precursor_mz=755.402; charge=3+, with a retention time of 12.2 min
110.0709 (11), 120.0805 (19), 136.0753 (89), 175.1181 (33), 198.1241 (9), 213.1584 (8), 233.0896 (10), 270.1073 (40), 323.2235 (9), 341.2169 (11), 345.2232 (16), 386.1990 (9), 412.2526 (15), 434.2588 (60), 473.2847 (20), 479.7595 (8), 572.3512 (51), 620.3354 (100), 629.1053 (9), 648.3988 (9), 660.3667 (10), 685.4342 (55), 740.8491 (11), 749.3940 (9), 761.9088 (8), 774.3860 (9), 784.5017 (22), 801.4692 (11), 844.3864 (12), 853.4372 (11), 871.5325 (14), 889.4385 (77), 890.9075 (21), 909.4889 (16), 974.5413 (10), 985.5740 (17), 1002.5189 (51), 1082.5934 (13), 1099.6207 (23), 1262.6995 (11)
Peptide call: [TMTpro]-EWPGDLYNNSVIVQAVR
Probability: 99%
Molecular formula: C96[13C]7H159N25[15N]2O30 | Monoisotopic mass: 2263.1922 Da | Share of listed intensity explained: 78% | Bond coverage: 13 of 16 | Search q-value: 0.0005 | Order not shown by the fragments: P3-D5, A15-V16
Annotation:
y1: 175.12
y3: 345.22
y4: 473.28
y5: 572.35
y6: 685.43
y7: 784.50
y8: 871.53
y9: 985.57
y10: 1099.62
y11: 1262.70
b1: 434.26
b2: 620.34
b5: 889.44
b6: 1002.52
y10-NH3: 1082.59
p-H2O^3+: 749.39
internal VI: 213.16
internal PGD: 270.11
internal IVQ: 341.22
internal IVQA: 412.25
immonium Y: 136.08

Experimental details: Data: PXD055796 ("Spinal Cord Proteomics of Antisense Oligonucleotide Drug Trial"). The sample was obtained from Homo sapiens. Sample details: run type: fraction series; material: spinal cord tissue; extract: high-pH reversed-phase peptide fraction; fraction: 86. Protein cleavage by trypsin. MS instrument: Orbitrap Astral | fragmentation: HCD.